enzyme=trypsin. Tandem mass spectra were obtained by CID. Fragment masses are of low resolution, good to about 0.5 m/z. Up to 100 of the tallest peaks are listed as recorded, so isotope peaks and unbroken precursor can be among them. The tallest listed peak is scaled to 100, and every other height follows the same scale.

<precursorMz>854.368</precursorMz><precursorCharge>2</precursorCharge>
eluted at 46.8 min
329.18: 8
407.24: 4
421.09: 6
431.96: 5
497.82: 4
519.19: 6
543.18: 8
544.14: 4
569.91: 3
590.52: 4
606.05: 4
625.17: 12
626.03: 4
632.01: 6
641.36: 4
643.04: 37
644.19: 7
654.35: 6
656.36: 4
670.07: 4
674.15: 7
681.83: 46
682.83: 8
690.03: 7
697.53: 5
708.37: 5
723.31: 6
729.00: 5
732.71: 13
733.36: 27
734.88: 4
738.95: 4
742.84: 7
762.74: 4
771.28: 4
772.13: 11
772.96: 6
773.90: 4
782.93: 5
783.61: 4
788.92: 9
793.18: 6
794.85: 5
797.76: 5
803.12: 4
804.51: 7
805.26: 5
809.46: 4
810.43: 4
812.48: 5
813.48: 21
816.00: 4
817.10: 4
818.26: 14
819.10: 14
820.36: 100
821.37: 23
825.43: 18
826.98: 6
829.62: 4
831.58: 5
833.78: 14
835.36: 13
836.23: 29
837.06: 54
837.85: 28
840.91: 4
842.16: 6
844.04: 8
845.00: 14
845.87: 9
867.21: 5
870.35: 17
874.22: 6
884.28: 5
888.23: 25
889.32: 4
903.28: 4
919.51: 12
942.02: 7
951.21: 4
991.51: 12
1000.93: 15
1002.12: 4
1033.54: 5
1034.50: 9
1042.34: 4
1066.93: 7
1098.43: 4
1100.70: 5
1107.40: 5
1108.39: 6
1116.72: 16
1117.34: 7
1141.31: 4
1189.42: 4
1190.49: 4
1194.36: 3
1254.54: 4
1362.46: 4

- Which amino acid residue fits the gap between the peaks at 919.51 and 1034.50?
  The distance between the peaks is 114.99, which fits the residue mass of aspartate (D), 115.03.

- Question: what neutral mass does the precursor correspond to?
  1706.721 Da = 2 × (m/z − 1.00728).

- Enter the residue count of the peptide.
  It has 15 residues.

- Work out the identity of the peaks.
  519.19 y4, 723.31 y6, 820.36 y7, 919.51 y8, 1034.50 y9, 681.83 y12^2+, 732.71 y13^2+, 674.15 b6, 888.23 b8, 1042.34 b10, 1189.42 b11, 771.28 b7-H2O, 870.35 b8-H2O, 821.37 y7 isotope, 889.32 b8 isotope

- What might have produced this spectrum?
  EDTPAC[Carbamidomethyl]DVPGFENTR (near certain)